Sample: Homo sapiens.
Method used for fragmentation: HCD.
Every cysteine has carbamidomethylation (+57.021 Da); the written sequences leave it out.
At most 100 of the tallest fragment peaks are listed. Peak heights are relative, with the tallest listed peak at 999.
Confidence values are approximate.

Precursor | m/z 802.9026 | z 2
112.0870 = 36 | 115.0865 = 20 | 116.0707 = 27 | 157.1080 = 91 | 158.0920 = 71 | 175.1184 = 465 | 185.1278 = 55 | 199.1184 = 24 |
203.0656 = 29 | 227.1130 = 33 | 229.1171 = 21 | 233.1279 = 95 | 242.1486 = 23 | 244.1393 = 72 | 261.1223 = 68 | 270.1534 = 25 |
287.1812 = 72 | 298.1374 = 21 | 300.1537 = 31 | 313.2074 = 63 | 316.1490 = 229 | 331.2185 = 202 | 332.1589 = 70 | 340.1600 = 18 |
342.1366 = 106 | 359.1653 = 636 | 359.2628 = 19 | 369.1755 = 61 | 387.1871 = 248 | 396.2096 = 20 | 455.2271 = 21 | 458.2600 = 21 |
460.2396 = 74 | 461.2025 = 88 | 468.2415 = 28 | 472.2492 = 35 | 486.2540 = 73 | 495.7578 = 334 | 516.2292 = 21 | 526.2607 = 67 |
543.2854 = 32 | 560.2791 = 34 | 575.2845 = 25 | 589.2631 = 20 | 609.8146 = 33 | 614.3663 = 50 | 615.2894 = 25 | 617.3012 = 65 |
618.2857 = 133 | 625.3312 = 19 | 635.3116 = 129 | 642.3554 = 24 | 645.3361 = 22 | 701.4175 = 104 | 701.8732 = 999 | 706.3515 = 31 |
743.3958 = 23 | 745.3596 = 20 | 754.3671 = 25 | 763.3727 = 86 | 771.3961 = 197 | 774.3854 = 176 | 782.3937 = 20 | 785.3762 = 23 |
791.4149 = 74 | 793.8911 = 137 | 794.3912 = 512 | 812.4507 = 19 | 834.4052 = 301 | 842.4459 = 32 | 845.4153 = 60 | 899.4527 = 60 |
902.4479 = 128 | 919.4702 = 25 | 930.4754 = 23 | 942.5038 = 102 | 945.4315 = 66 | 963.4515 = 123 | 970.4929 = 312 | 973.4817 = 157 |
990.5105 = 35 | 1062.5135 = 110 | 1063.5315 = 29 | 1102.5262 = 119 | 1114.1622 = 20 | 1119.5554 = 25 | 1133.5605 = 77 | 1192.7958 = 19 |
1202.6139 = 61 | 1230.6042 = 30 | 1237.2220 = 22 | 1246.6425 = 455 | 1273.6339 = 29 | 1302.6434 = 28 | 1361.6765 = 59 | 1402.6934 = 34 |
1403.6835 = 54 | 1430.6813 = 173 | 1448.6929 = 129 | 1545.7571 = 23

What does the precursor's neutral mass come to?
1603.791 Da; that is (m/z − 1.00728) times 2.

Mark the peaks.
y1 +R at 175.12, y5 at 635.31, y6 +A at 706.35, y7 +G at 763.37, y8 +A at 834.41, y9 +E at 963.45, y10 +V at 1062.51, y11 +A at 1133.56, y12 +L at 1246.64, y13 +D at 1361.68, y14 +S at 1448.69, b2 +RS at 244.14, b3 +D at 359.17, b4 +L at 472.25, b5 +A at 543.29, b6 +V at 642.36, b7 +E at 771.40, b9 +AG at 899.45, b10 +A at 970.49, b12 +PY at 1230.60, b14 +AE at 1430.68, y1-18 at 157.11, y1-17 at 158.09, y5-18 at 617.30, y5-17 at 618.29, y7-18 at 745.36, y9-18 at 945.43, b2-17 at 227.11, b3-17 at 342.14, b4-17 at 455.23, b5-17 at 526.26, b6-17 at 625.33, b7-17 at 754.37, a12 at 1202.61, a14 at 1402.69, parent-18^2+ at 793.89, parent-17^2+ at 794.39, internal-LA at 185.13, internal-SD at 203.07, internal-DL at 229.12, internal-PY-28 at 233.13, internal-PY at 261.12, internal-SDL-18 at 298.14, internal-DLA at 300.15, internal-SDL at 316.15, internal-APY at 332.16, internal-SDLA at 387.19, internal-PYAE at 461.20, immonium R-17 at 112.09

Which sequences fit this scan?
RSDLAVEAGAPYAER, 99%